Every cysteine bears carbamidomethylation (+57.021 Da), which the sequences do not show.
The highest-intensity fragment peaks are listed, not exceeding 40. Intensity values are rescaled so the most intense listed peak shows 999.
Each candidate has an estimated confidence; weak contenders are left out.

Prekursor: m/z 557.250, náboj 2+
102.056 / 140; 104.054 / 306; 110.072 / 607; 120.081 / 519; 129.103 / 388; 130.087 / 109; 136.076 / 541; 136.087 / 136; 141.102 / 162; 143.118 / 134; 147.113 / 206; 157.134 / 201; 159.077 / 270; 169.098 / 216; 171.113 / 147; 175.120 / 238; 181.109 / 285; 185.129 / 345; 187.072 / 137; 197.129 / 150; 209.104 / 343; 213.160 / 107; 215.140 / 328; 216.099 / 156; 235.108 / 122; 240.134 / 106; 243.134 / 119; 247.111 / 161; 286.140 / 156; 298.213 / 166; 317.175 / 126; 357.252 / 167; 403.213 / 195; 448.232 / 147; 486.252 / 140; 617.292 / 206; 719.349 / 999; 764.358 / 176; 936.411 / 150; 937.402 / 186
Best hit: LGDFM(+15.99)MPMR
Confidence: low
Close rivals: LGDFMM(+15.99)PMR (low)
Protein: Glutamate--tRNA ligase (gltX, A0AA87NMK8) | Residues: 462-470 | Observed mass: 1112.485 Da
Assigned peaks for the first candidate: 104.054: Imm-M | 120.081: Imm-F | 143.118: a2 | 171.113: b2 | 175.120: y1 | 286.140: b3 | 403.213: y3 | 617.292: y5-CH4SO | 764.358: y6-CH4SO | 936.411: y8-CH4SO

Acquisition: Recorded for this sample: material: cell pellet. Proteins were cut into peptides with trypsin. MS/MS acquired on Q Exactive.